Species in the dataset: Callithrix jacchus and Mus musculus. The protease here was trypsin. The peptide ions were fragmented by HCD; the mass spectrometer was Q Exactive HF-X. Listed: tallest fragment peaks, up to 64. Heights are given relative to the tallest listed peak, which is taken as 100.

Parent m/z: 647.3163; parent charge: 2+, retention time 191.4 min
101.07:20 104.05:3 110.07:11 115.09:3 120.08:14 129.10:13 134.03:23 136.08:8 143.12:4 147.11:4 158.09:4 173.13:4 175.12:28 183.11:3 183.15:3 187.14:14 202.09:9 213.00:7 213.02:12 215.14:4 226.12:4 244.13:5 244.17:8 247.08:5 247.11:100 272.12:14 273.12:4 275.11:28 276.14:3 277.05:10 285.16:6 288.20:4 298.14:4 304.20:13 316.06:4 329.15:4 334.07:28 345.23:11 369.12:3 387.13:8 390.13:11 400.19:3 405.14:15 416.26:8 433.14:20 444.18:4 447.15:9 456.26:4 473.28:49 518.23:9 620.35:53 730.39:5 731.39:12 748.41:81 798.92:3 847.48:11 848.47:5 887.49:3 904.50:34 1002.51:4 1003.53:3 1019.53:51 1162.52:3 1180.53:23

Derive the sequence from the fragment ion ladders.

Precursor neutral mass is 1292.618 Da (m/z 647.3163, charge state 2+).

y series, C-terminal end first, starting from the mass of water plus a proton (19.018):
y1 175.12: +156.10 = R
y2 288.20: +113.08 = L/I
y3 345.23: +57.03 = G
y4 416.26: +71.03 = A
y5 473.28: +57.02 = G
y6 620.35: +147.07 = F
y7 748.41: +128.06 = Q
y8 847.48: +99.07 = V
y9 904.50: +57.02 = G
y10 1019.53: +115.03 = D
y11 1180.53: +161.00 = C(+58.01)
Interval from the last y ion to the full peptide (MH+): 113.10 = L/I

b ladder (N-terminus first), start = proton (1.007):
b2 275.11: +274.10 = a gap that may be C(+58.01) + L/I, or H + H (this step gives no order)
b3 390.13: +115.02 = D
b4 447.15: +57.02 = G

The spectrum matches IC[+58.0055]DGVQFGAGIR, whose calculated mass is 1292.618 Da. The mass differences alone cannot distinguish L from I.

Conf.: very high, 99%
Peak labels:
  101.07 immonium Q
  120.08 immonium F
  158.09 y(1)-NH3
  175.12 y(1)
  247.11 a(2)
  272.12 int DGV
  275.11 b(2)
  276.14 int QF
  277.05 int C[+58.0055]D
  285.16 int GVQ
  288.20 y(2)
  334.07 int C[+58.0055]DG
  345.23 y(3)
  390.13 b(3)
  400.19 int DGVQ
  416.26 y(4)
  433.14 int C[+58.0055]DGV
  447.15 b(4)
  456.26 y(5)-NH3
  473.28 y(5)
  620.35 y(6)
  731.39 y(7)-NH3
  748.41 y(7)
  847.48 y(8)
  904.50 y(9)
  1019.53 y(10)
  1162.52 y(11)-H2O
  1180.53 y(11)